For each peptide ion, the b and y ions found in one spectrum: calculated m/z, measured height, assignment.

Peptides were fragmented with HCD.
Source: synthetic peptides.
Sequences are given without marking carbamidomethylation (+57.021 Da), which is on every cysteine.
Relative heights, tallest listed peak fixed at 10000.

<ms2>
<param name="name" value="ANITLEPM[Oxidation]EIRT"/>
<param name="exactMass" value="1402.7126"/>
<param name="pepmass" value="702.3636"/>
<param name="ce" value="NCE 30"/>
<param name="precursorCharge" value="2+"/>
<mz>120.066 186.087 276.167 299.171 381.694 389.251 400.219 513.303 518.293 642.346 665.329 762.381 891.424 1004.508 1105.556 1218.640</mz>
<rel>1100 8599 900 2500 400 800 2100 400 300 900 300 10000 5000 3899 5298 700</rel>
<ion>"y1" "b2" "y2" "b3" "y6++" "y3" "b4" "b5" "y4" "b6" "y5" "y6" "y7" "y8" "y9" "y10"</ion>
</ms2>

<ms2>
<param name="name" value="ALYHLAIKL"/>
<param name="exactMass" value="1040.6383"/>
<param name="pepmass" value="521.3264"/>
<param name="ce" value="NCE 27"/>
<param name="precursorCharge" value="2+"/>
<mz>132.102 185.128 243.129 260.197 347.734 348.192 429.266 444.318 455.779 485.251 485.808 557.402 598.335 669.372 694.461 782.456 857.524</mz>
<rel>2400 1500 400 3999 1000 500 4900 1100 1000 1200 1000 1600 2500 4700 2500 10000 3601</rel>
<ion>"y1" "b2" "b4++" "y2" "y6++" "b3" "y7++" "y4" "b8++" "b4" "y8++" "y5" "b5" "b6" "y6" "b7" "y7"</ion>
</ms2>

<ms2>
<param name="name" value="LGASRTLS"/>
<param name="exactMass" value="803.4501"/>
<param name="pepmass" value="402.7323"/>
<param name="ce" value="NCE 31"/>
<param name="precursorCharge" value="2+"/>
<mz>106.050 171.113 476.283 485.283 563.315 586.331 634.352 691.373 699.415</mz>
<rel>300 1200 200 200 1200 800 2600 10000 100</rel>
<ion>"y1" "b2" "y4" "b5" "y5" "b6" "y6" "y7" "b7"</ion>
</ms2>

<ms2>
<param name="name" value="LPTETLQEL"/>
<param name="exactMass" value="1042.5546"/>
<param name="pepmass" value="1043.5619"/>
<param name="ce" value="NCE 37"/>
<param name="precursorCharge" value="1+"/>
<mz>132.102 211.144 312.192 441.234 542.282 655.366 783.425</mz>
<rel>2986 7759 6719 7759 10000 1045 895</rel>
<ion>"y1" "b2" "b3" "b4" "b5" "b6" "b7"</ion>
</ms2>

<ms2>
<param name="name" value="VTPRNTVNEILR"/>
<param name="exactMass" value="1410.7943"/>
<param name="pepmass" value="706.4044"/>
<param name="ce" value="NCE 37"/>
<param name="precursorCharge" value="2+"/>
<mz>175.119 201.123 288.203 401.287 454.277 506.265 530.330 562.807 568.320 606.346 644.373 669.368 743.441 768.436 844.489 882.479 958.532 1011.522 1124.606 1237.690</mz>
<rel>10000 2307 1538 2693 769 769 769 385 769 5000 1923 385 1538 769 2307 1154 4614 5000 1923 1154</rel>
<ion>"y1" "b2" "y2" "y3" "b4" "b9++" "y4" "b10++" "b5" "y10++" "y5" "b6" "y6" "b7" "y7" "b8" "y8" "b9" "b10" "b11"</ion>
</ms2>

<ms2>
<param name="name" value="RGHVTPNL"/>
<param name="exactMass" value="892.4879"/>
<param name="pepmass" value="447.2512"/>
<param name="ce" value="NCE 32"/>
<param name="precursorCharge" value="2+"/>
<mz>132.102 214.130 225.632 246.145 276.156 324.682 343.198 351.189 381.704 444.245 450.257 551.305 762.401</mz>
<rel>600 300 900 2300 4299 1600 6001 3899 1100 800 3301 10000 1700</rel>
<ion>"y1" "b2" "b4++" "y2" "b5++" "b6++" "y3" "b3" "b7++" "y4" "b4" "b5" "b7"</ion>
</ms2>

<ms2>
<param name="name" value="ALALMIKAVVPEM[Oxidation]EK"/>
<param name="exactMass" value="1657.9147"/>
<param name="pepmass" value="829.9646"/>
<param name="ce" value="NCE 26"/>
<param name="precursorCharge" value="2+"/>
<mz>147.113 185.128 256.166 276.155 369.250 423.191 500.290 552.233 580.323 613.374 645.843 649.286 702.385 737.904 741.469 748.355 812.506 847.423 911.575 918.460 1010.643 1046.555 1159.639 1236.738 1290.680 1383.774 1403.764 1474.801</mz>
<rel>700 700 2700 600 1801 700 5000 400 500 3401 1600 10000 1400 1400 400 3501 2600 2500 3101 5498 5601 5000 2900 300 2000 300 500 400</rel>
<ion>"y1" "b2" "b3" "y2" "b4" "y3" "b5" "y4" "y10++" "b6" "y11++" "y5" "y12++" "y13++" "b7" "y6" "b8" "y7" "b9" "y8" "b10" "y9" "y10" "b12" "y11" "b13" "y12" "y13"</ion>
</ms2>